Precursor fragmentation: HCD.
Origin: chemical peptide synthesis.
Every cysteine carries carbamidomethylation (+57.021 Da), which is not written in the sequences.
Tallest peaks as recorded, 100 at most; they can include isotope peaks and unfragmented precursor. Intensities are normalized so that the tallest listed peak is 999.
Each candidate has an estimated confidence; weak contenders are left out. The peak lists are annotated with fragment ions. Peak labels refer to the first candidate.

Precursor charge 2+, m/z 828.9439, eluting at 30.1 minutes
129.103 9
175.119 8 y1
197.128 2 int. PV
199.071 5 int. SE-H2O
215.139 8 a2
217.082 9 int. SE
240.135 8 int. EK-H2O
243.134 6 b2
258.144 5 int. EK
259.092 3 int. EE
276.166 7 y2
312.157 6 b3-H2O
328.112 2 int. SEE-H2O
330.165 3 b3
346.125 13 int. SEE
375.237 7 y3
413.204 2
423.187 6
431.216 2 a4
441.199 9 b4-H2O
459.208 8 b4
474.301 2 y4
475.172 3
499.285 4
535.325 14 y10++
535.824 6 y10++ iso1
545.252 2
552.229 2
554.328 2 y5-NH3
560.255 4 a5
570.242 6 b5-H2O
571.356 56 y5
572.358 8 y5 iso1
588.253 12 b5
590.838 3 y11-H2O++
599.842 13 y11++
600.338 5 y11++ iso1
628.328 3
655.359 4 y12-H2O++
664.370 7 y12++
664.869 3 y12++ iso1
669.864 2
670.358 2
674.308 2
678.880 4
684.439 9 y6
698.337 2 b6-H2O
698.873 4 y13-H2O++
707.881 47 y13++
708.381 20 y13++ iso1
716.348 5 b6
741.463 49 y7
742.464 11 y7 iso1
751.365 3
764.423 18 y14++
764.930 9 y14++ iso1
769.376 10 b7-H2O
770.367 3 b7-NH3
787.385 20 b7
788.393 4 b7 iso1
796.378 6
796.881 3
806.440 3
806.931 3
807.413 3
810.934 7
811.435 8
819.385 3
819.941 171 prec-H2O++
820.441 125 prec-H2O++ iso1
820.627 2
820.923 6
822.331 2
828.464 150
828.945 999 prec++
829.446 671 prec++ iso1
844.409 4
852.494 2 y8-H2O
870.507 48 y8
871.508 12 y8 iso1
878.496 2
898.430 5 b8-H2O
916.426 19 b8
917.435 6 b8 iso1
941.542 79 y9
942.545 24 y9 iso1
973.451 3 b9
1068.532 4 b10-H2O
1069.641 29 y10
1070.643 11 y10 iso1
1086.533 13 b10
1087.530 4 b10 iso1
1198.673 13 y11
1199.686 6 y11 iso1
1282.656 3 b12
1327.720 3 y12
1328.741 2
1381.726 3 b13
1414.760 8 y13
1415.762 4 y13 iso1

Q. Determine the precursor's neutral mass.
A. Neutral mass: 1655.873 Da; formula: (m/z − 1.00728) × 2.

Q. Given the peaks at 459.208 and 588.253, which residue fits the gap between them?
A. The separation is 129.045, consistent with glutamate (E) at residue mass 129.043.

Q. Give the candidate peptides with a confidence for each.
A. ELSEEKAEGLPVVTR - 99%

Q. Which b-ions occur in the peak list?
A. b2, b3, b4, b5, b6, b7, b8, b9, b10, b12 and b13.

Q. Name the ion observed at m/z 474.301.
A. Ion y4 is the peak at m/z 474.301: the last 4 residues (VVTR), charge 1+.